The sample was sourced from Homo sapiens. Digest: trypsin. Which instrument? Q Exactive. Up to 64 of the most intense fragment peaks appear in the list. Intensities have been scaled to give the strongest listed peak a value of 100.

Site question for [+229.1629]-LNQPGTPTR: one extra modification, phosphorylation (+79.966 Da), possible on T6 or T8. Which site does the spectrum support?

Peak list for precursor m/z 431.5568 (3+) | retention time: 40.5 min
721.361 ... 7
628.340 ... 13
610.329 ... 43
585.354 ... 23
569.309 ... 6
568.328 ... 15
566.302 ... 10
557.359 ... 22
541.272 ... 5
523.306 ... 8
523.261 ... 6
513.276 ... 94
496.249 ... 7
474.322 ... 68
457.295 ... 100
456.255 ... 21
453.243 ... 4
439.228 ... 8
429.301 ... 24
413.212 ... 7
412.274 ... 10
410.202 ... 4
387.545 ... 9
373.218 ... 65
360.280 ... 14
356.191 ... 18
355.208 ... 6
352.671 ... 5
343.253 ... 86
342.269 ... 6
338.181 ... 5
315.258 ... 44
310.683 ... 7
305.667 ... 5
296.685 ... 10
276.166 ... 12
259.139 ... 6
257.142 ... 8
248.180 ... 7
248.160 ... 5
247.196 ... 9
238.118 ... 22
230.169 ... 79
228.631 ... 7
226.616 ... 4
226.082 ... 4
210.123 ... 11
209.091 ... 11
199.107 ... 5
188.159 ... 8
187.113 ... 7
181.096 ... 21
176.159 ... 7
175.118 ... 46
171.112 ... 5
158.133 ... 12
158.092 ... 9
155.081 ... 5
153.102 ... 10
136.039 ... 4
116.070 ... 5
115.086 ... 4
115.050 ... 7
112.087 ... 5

With the modification on T6 there is a fit to y3^2 at 187.113, y2 at 276.166 and y3 at 373.218; with it on T8 there is not. It sits on T6: [+229.1629]-LNQPGT[+79.9663]PTR.

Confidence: almost certain, 99%
Annotated peaks: 175.118 -> y1 | 276.166 -> y2 | 373.218 -> y3 | 187.113 -> y3^2 | 343.253 -> b1 | 457.295 -> b2 | 585.354 -> b3 | 158.092 -> y1-17 | 259.139 -> y2-17 | 355.208 -> y3-18 | 356.191 -> y3-17 | 456.255 -> y4-98 | 228.631 -> y4-98^2 | 513.276 -> y5-98 | 257.142 -> y5-98^2 | 610.329 -> y6-98 | 305.667 -> y6-98^2 | 568.328 -> b3-17 | 315.258 -> a1 | 429.301 -> a2 | 557.359 -> a3 | 155.081 -> PG internal | 171.112 -> PT-28 internal | 181.096 -> PT-18 internal | 199.107 -> PT internal | 112.087 -> immonium R-17 | 230.169 -> tag ion